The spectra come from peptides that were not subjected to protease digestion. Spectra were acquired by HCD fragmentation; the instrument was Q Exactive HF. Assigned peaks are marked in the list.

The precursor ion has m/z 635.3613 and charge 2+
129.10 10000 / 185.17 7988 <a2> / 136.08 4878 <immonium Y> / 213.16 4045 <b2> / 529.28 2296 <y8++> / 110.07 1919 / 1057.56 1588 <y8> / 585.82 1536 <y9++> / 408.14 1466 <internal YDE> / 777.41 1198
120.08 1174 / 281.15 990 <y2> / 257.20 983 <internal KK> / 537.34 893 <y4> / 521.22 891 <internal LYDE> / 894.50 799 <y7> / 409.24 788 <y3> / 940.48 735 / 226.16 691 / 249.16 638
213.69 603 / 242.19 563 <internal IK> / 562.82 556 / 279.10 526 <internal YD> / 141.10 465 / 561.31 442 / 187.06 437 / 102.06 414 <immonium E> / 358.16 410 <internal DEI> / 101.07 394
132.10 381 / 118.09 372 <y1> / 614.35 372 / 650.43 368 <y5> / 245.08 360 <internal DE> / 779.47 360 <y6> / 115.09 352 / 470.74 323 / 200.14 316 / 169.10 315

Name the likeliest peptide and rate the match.
VLYDEIKKYV
Posterior probability: 99%
Also possible: none

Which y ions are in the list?
y1, y2, y3, y4, y5, y6, y7, y8 and y9.